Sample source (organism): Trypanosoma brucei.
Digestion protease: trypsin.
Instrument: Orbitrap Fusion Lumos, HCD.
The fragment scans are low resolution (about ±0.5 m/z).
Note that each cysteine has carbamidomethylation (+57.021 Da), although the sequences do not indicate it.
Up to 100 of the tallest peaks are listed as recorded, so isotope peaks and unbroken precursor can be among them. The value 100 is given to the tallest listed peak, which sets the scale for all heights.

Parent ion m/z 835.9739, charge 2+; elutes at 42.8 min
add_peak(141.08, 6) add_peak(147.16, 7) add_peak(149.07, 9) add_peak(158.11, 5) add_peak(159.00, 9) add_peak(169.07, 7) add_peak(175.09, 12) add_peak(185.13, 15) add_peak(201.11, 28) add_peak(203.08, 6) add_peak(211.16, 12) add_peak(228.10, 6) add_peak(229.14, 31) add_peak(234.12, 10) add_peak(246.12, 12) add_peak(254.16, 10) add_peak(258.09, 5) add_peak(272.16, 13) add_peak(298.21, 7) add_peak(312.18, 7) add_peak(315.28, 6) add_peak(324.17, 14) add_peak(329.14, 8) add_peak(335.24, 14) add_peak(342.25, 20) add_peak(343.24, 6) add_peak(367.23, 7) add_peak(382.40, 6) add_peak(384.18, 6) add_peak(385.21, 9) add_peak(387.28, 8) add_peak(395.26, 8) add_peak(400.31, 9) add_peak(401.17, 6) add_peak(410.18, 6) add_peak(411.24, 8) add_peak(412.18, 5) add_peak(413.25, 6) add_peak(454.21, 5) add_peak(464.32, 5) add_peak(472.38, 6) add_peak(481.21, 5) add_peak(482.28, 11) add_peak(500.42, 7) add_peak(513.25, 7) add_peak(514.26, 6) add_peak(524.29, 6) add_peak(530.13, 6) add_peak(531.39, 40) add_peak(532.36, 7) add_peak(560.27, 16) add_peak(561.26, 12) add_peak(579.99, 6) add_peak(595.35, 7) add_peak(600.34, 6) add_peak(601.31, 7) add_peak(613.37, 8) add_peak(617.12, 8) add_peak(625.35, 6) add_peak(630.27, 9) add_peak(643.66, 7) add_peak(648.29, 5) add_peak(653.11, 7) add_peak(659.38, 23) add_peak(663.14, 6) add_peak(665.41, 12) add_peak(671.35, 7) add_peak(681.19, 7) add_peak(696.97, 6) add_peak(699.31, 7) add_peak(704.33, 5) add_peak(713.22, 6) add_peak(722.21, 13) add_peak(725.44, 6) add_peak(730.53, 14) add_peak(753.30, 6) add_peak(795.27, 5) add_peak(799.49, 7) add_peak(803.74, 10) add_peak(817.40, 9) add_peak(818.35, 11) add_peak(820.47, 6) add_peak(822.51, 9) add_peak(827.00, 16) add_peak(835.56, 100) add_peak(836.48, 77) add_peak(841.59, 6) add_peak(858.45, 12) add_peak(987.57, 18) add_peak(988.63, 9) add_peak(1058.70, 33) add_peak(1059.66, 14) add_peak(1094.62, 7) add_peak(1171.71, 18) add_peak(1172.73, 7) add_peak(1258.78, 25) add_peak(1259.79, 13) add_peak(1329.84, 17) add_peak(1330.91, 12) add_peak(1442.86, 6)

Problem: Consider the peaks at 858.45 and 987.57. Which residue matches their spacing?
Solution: The distance between the peaks is 129.12, which fits the residue mass of glutamate (E), 129.04.

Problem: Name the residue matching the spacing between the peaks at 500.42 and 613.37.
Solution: The gap equals 112.95 and corresponds to leucine or isoleucine (L/I), which has a residue mass of 113.08.

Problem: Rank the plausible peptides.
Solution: EVLASLAEQAKPVTSK (0.99)

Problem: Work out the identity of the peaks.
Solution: 147.16 y1, 234.12 y2, 335.24 y3, 531.39 y5, 659.38 y6, 730.53 y7, 858.45 y8, 987.57 y9, 1058.70 y10, 1171.71 y11, 1258.78 y12, 1329.84 y13, 665.41 y13++, 1442.86 y14, 722.21 y14++, 229.14 b2, 342.25 b3, 413.25 b4, 500.42 b5, 613.37 b6, 211.16 b2-H2O, 324.17 b3-H2O, 395.26 b4-H2O, 482.28 b5-H2O, 595.35 b6-H2O, 201.11 a2, 385.21 a4, 472.38 a5, 827.00 parent-H2O++, 532.36 y5 iso1, 988.63 y9 iso1, 1059.66 y10 iso1, 1172.73 y11 iso1, 1259.79 y12 iso1, 1330.91 y13 iso1

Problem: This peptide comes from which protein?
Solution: Chaperonin Hsp60, mitochondrial, putative (Tb11.01.6680, Q381T1), residues 139 to 154.

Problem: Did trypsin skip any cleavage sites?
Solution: Count: 0.

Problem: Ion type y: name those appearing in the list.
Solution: y1, y2, y3, y5, y6, y7, y8, y9, y10, y11, y12, y13 and y14.

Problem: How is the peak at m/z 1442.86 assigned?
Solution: At m/z 1442.86: y14, corresponding to the last 14 residues (LASLAEQAKPVTSK), charge 1+.